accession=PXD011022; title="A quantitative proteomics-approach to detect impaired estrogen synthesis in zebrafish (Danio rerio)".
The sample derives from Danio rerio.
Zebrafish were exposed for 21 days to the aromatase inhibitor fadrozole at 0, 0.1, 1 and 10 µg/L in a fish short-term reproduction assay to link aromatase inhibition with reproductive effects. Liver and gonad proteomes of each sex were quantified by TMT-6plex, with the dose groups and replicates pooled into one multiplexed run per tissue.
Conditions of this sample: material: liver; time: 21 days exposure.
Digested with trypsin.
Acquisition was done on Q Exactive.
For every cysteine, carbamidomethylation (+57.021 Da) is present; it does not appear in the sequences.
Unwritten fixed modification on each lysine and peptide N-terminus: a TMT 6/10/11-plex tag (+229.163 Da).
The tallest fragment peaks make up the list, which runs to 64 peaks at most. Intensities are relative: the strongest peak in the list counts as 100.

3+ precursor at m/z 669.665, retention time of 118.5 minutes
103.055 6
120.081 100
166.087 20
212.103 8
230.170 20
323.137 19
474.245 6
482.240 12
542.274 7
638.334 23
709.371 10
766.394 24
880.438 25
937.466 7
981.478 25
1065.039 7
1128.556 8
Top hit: YSGTAGNTFLEGATELF
Estimated confidence: 90%
Other possibilities: none in contention
Mods: only the fixed ones
Calculated monoisotopic mass: 2005.9836 Da
Matched intensity: 78%
Taxon: Danio rerio
Measured neutral mass: 2005.973 Da
Cleavage: one end was not made by the enzyme
Order taken from the database: Y1-T4, L10-L16
Peak assignments: {"120.081": "F immonium", "880.438": "b7", "981.478": "b8", "766.394": "b6", "638.334": "b4", "230.170": "whole tag", "166.087": "y1", "709.371": "b5", "1128.556": "b9"}